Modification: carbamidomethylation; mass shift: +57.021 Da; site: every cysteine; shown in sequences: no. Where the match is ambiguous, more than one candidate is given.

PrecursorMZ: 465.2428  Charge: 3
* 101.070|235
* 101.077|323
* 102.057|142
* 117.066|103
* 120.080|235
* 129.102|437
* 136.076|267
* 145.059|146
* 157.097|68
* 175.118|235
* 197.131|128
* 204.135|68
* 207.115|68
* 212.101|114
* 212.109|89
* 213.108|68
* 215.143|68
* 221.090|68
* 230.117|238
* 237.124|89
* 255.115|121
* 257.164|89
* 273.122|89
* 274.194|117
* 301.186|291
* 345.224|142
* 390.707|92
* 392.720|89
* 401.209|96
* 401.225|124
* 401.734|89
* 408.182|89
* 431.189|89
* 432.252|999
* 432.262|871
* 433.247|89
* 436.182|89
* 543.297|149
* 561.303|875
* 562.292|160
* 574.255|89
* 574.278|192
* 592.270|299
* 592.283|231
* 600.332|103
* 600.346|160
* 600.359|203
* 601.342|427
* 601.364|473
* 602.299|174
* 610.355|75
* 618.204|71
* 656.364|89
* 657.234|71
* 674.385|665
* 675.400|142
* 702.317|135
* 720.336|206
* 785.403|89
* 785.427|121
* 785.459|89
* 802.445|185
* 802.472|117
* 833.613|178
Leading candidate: GSQYGVQLESAVR
Reliability: 0.99
Could also be: n/a
Mods: none
Chemical formula: C59H96N18O21
Theoretical neutral mass: 1392.6997 Da
Intensity explained: 52%
Backbone bonds with an ion: 10 of 12
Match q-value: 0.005
Measured neutral mass: 1392.707 Da
Residues whose order the peaks leave open: G1-S2, G5-V6
Peak identities:
* 101.070|235 imm(Q)
* 101.077|323 unassigned
* 102.057|142 imm(E)
* 117.066|103 a2
* 120.080|235 unassigned
* 129.102|437 GV-CO internal
* 136.076|267 imm(Y)
* 145.059|146 b2
* 157.097|68 GV internal
* 175.118|235 y1
* 197.131|128 unassigned
* 204.135|68 unassigned
* 207.115|68 unassigned
* 212.101|114 unassigned
* 212.109|89 unassigned
* 213.108|68 unassigned
* 215.143|68 unassigned
* 221.090|68 YG internal
* 230.117|238 unassigned
* 237.124|89 unassigned
* 255.115|121 b3-H2O
* 257.164|89 y2-NH3
* 273.122|89 b3
* 274.194|117 y2
* 301.186|291 unassigned
* 345.224|142 y3
* 390.707|92 unassigned
* 392.720|89 y7-H2O^2
* 401.209|96 LESA internal
* 401.225|124 unassigned
* 401.734|89 y7^2
* 408.182|89 a4
* 431.189|89 unassigned
* 432.252|999 y4
* 432.262|871 unassigned
* 433.247|89 unassigned
* 436.182|89 b4
* 543.297|149 y5-H2O
* 561.303|875 y5
* 562.292|160 unassigned
* 574.255|89 b6-H2O
* 574.278|192 unassigned
* 592.270|299 b6
* 592.283|231 unassigned
* 600.332|103 unassigned
* 600.346|160 unassigned
* 600.359|203 unassigned
* 601.342|427 unassigned
* 601.364|473 unassigned
* 602.299|174 unassigned
* 610.355|75 unassigned
* 618.204|71 unassigned
* 656.364|89 y6-H2O
* 657.234|71 unassigned
* 674.385|665 y6
* 675.400|142 unassigned
* 702.317|135 b7-H2O
* 720.336|206 b7
* 785.403|89 unassigned
* 785.427|121 y7-NH3
* 785.459|89 unassigned
* 802.445|185 y7
* 802.472|117 unassigned
* 833.613|178 unassigned

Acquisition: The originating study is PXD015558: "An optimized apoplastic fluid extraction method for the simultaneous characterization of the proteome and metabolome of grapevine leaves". Source organism: Vitis vinifera. The proteins underwent trypsin digestion. Which instrument? TripleTOF 6600.